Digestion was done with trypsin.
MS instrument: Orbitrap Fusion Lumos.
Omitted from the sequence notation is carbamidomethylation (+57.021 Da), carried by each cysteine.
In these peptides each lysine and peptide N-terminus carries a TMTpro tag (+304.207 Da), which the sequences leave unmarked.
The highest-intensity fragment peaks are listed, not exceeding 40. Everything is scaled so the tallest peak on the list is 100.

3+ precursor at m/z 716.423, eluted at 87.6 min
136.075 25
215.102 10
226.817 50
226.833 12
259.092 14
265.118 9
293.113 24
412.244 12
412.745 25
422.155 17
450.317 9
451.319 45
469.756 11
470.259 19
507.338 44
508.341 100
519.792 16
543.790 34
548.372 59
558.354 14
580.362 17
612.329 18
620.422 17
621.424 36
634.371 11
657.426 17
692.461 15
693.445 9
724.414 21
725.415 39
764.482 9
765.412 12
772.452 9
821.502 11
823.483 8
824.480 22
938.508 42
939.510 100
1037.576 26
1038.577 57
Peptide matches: {"GPVVDENALIAALQ[+0.9840]K": "strong, 90%"}
Modified residues: deamidation on Q14 | Bonds covered: 7 of 14 | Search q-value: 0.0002 | Neutral mass: 2146.247 Da | Order not fixed by the main ion series: G1-V3, E6-A11
Peak annotations:
451.319 y1
580.362 y2
693.445 y3
764.482 y4
558.354 b3
657.426 b4
772.452 b5